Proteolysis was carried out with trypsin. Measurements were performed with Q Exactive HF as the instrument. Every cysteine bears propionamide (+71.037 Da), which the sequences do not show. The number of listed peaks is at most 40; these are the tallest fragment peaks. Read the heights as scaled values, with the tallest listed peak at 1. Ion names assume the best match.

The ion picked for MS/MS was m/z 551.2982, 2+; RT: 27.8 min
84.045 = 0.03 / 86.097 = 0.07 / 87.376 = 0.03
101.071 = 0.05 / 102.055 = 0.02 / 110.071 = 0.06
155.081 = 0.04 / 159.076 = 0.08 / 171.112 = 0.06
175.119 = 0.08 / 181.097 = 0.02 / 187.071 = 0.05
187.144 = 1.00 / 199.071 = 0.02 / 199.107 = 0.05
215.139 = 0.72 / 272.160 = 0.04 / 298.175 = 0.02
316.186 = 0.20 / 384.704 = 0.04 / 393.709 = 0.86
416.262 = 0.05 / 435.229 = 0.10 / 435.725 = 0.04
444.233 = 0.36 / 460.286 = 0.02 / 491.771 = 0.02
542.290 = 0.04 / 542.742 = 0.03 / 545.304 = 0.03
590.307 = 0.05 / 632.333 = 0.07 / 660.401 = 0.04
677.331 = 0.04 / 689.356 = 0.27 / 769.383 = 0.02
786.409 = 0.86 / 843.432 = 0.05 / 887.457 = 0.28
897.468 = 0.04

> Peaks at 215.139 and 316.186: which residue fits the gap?
The peaks are 101.047 apart, matching threonine (T) with residue mass 101.048.

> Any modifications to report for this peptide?
No.

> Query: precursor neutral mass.
From (m/z − 1.00728) × 2 we get 1100.582 Da.

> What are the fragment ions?
y1 at 175.12; y3 at 416.26; y4 at 545.30; y5 at 632.33; y6 at 689.36; y7 at 786.41; y7²⁺ at 393.71; y8 at 887.46; y8²⁺ at 444.23; b2 at 215.14; b3 at 316.19; y7-NH3 at 769.38; y7-H2O²⁺ at 384.70; y8-H2O²⁺ at 435.23; y9-H2O²⁺ at 491.77; b3-H2O at 298.18; a2 at 187.14; parent-H2O²⁺ at 542.29; int(PG) at 155.08; int(TP-CO) at 171.11; int(TP-H2O) at 181.10; int(TP) at 199.11; imm. E-H2O at 84.05; imm. L/I at 86.10; imm. Q at 101.07; imm. E at 102.06

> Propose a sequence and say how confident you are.
TITPGSEQIR
Assignment confidence: confident, 99%
Next best: nothing close

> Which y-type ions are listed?
y1, y3, y4, y5, y6, y7 and y8.

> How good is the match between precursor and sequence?
The calculated m/z comes out at 551.2986, for an error of -0.7 ppm.

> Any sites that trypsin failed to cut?
None present.